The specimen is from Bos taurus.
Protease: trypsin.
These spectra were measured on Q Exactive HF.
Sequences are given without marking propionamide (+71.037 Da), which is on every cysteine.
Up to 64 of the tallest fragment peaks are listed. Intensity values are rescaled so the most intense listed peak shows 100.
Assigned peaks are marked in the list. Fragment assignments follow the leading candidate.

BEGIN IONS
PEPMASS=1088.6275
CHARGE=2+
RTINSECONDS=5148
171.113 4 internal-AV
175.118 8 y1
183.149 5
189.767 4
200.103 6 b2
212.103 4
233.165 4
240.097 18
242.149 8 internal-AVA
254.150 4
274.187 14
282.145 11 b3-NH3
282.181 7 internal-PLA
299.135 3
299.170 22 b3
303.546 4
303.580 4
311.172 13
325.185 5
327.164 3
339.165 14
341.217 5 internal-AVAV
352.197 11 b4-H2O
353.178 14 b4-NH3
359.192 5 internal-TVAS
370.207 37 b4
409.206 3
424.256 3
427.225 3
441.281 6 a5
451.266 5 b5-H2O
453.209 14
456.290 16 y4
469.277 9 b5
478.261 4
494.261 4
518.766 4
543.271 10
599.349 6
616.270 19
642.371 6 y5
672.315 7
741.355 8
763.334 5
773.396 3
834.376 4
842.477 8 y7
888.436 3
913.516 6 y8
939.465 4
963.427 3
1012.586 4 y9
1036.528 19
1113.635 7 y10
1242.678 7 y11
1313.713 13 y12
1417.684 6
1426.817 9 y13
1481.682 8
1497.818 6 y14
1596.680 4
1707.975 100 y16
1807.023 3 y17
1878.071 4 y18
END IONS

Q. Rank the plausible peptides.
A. QAVAVPLALAETVASLWPALR
P(correct): 0.99

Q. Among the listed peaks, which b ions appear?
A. b2, b3, b4 and b5.

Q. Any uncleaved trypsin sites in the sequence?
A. Count: 0.

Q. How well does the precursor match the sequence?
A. Compared with the calculated m/z (1088.6281), the error amounts to -0.5 ppm.